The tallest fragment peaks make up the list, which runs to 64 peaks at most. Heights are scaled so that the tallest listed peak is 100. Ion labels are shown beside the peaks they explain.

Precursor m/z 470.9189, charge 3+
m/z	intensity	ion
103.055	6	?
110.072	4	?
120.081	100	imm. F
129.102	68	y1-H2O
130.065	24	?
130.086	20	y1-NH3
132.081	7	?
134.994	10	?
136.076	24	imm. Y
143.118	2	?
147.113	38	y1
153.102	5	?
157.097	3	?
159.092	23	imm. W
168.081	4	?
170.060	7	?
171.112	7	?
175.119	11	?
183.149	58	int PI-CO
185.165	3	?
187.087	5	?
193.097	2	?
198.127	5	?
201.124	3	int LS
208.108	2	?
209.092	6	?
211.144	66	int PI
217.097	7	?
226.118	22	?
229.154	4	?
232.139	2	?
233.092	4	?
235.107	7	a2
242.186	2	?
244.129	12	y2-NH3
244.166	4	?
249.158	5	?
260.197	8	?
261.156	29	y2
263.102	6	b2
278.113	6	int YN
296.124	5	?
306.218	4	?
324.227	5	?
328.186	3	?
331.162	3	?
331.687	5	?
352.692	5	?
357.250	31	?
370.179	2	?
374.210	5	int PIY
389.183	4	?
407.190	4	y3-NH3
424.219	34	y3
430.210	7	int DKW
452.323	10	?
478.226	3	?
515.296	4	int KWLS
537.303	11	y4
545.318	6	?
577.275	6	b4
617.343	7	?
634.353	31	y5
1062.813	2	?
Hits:
  FDKWLSPIYNK, probability 99%
Elemental formula: C69H99N15O17 | Mass error: +0.4 ppm | Intensity explained: 68% | Backbone bonds with an ion: 7 of 10 | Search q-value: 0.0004 | Observed mass: 1409.735 Da | Order not shown by the fragments: F1-D2, K3-W4, L5-S6

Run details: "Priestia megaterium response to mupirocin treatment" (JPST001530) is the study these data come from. Biological source: Priestia megaterium NBRC 15308 = ATCC 14581. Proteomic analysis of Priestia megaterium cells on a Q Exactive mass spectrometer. Sample conditions: strain: NBRC 15308 (ATCC 14581). The proteins were cleaved with trypsin. The peptides were measured on Q Exactive.